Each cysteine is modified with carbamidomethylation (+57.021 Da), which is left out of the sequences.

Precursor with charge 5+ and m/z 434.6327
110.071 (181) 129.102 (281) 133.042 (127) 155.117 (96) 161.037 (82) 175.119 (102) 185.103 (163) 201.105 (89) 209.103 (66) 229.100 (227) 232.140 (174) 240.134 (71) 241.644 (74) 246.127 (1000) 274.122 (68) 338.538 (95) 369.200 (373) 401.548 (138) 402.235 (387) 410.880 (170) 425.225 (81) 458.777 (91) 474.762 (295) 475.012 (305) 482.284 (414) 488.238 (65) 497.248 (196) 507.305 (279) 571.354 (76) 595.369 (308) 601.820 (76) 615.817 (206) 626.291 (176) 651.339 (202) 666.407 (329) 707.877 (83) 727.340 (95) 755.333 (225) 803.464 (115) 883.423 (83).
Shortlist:
1. CLPRQDEEKPLHALLHGR: secure, 99%
Theoretical neutral mass: 2168.1273 Da; Mass error: -0.1 ppm; Backbone bonds with an ion: 11 of 17; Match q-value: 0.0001; Protein match: Insulin-like growth factor-binding protein 5 (IGFBP5, P24593); Measured neutral mass: 2168.127 Da; Residues whose order the peaks leave open: C1-L2, P3-E8
Explained peaks:
* 110.071 = immonium H
* 133.042 = a1
* 175.119 = y1
* 185.103 = y3(2+)
* 209.103 = internal-HA
* 232.140 = y2
* 241.644 = y4(2+)
* 246.127 = a2
* 274.122 = b2
* 338.538 = y9(3+)
* 369.200 = y3
* 402.235 = y7(2+)
* 458.777 = y8(2+)
* 482.284 = y4
* 497.248 = internal-PRQD
* 507.305 = y9(2+)
* 571.354 = y10(2+)
* 595.369 = y5
* 626.291 = internal-PRQDE
* 666.407 = y6
* 755.333 = internal-PRQDEE
* 803.464 = y7

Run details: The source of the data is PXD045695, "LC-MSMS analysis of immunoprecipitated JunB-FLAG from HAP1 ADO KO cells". Sample source (organism): Homo sapiens. Experimental condition: strain: HAP1; material: cells; genotype: ADO knockout, transfected with JUNB-FLAG plasmid; health: chronic myelogenous leukemia derived cell line; treatment: non-targeting control siRNA; dose: 25 nM siRNA; medium: IMDM; extract: JUNB-FLAG immunoprecipitation (Flag-Trap), Arg-C digest. For these measurements the instrument was Orbitrap Eclipse and fragmentation was done by HCD.